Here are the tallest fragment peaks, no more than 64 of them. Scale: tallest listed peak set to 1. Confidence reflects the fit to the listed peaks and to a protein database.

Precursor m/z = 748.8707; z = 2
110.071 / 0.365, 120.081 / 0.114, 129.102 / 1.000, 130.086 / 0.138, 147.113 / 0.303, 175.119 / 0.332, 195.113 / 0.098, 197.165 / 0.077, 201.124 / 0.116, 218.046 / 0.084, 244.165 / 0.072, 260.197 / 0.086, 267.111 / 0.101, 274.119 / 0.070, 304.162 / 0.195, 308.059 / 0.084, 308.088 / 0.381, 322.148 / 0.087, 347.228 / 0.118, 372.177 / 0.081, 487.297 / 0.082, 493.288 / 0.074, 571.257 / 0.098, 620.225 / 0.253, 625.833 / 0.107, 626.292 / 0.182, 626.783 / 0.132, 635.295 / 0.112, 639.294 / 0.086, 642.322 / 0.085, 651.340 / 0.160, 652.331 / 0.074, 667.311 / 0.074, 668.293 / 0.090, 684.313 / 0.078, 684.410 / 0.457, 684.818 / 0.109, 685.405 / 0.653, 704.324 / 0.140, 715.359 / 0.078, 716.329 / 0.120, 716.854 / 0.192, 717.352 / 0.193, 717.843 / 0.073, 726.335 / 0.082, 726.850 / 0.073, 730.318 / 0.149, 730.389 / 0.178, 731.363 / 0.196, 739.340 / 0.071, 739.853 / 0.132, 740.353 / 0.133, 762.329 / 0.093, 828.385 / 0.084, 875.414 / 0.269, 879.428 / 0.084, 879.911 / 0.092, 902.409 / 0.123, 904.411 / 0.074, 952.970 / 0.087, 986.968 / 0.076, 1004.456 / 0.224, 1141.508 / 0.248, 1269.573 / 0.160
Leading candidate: KVQHELEEAEER
Confidence in the match: 99%
Molecular formula: C62H101N19O24 | Theoretical neutral mass: 1495.7267 Da | Precursor mass error: +0.1 ppm | Backbone bonds with an ion: 8 of 11 | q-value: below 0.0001 | Precursor neutral mass: 1495.727 Da
Fragment matches: imm(H) (110.071), y_1+ (175.119), y_2+ (304.162), int(ELE) (372.177), b_4+ (493.288), y_9++ (571.257), y_10-H2O++ (626.292), y_10-NH3++ (626.783), y_10++ (635.295), y_11++ (684.818), precursor-H2O++ (739.853), precursor-NH3++ (740.353), y_6+ (762.329), y_7+ (875.414), y_8+ (1004.456), y_9+ (1141.508), y_10+ (1269.573)

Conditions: Sample: Danio rerio. Experimental condition: material: whole brain homogenate. The digesting enzyme was trypsin. Mass spectrometer: Q Exactive.